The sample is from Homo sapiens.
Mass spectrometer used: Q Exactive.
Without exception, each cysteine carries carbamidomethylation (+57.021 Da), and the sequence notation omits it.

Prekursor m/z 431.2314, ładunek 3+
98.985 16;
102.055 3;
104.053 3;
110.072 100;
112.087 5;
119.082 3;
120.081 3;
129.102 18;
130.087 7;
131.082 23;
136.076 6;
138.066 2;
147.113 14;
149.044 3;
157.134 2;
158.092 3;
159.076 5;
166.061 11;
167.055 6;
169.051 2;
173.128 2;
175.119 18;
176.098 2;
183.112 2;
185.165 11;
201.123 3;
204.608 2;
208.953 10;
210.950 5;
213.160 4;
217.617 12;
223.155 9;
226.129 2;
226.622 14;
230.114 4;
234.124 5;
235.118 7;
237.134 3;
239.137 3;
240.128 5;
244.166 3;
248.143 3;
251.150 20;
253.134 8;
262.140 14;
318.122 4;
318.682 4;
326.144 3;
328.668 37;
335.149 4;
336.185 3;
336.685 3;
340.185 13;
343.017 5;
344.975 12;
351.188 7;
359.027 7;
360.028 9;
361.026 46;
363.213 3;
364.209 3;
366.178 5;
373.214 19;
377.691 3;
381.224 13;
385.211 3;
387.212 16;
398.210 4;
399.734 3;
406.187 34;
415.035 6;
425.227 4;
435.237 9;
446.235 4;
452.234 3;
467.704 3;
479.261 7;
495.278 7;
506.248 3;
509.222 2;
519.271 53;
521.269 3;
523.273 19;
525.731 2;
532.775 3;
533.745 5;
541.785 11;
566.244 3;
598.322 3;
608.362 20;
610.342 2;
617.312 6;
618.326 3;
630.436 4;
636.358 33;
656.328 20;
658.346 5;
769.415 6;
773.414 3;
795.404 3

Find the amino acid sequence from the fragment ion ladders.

A neutral mass of 1290.672 Da follows from the precursor at m/z 431.2314 with charge 3+.

Start at 19.018 (water plus a proton) and follow the y series from the C-terminus:
y1 175.119: +156.101 = R
y2 335.149: +160.030 = C(+57.02)
y3 406.187: +71.038 = A
y4 519.271: +113.084 = L/I
y5 656.328: +137.057 = H
y6 769.415: +113.087 = L/I
Spacing between the final y ion and MH+: 522.26 = unidentified residues

Reading the b ions from the N-terminus, with a proton (1.007) as the start:
b? 351.188: +350.181 = unidentified residues
b? 452.234: +101.046 = T
b? 523.273: +71.039 = A
b? 636.358: +113.085 = L/I
b? 773.414: +137.056 = H

That gives [350.181]TALHLACR; these steps do not settle the rest. L stands for leucine or isoleucine, which have the same mass.

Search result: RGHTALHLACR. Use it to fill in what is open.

- RGH: calculated 350.181, observed 350.181
Its calculated mass is 1290.673 Da, and the precursor gives 1290.672.

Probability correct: 99%
Identified fragments:
  175.12 y1
  335.15 y2
  406.19 y3
  519.27 y4
  656.33 y5
  328.67 y5^2
  769.42 y6
  385.21 y6^2
  351.19 b3
  176.10 b3^2
  452.23 b4
  226.62 b4^2
  523.27 b5
  262.14 b5^2
  636.36 b6
  318.68 b6^2
  773.41 b7
  387.21 b7^2
  158.09 y1-17
  318.12 y2-17
  217.62 b4-18^2
  506.25 b5-17
  253.13 b5-18^2
  435.24 b8-17^2
  495.28 a5
  608.36 a6
  425.23 precursor-18^3
  223.16 int LH-28
  251.15 int LH
  110.07 imm(H)
  112.09 imm(R-17)